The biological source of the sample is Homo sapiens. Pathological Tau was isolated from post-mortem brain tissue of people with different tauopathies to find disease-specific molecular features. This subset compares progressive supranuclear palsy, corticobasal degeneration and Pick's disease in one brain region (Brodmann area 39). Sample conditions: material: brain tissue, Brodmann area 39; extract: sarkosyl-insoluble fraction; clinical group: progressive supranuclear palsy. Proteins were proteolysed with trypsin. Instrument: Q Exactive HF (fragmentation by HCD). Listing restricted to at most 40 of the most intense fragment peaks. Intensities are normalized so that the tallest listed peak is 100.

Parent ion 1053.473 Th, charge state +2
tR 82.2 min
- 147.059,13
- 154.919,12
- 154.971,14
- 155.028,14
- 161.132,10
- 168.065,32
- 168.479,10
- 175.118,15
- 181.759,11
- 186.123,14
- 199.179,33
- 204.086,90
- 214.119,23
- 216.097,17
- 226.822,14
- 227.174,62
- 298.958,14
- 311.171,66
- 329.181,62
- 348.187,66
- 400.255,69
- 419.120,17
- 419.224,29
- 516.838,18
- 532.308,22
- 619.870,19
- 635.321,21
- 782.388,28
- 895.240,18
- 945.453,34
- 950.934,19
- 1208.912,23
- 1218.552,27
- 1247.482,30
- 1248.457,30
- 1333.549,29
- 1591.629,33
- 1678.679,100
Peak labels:
- y3 +SNK, 348.187
- y4 +A, 419.224
- y5 +L, 532.308
- y6 +C, 635.321
- y7 +F, 782.388
- y8 +Y, 945.453
- y11 +SGE, 1218.552
- y12 +D, 1333.549
- y14 +EE, 1591.629
- y15 +S, 1678.679
- b3 +ITN, 329.181
- b3-H2O, 311.171
- internal-NV-CO, 186.123
- internal-NV, 214.119
- internal-TN, 216.097
Peptide matches:
1. ITNVSEEDSGEYFCLASNK | 99%
Modified residues: none | Elemental formula: C89H136N22O35S | Share of listed intensity explained: 49% | Bonds covered: 11 of 18 | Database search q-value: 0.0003 | Source protein: Neurofascin (NFASC, O94856) | Position in protein: 303-321 | Organism: Homo sapiens | Neutral mass: 2104.931 Da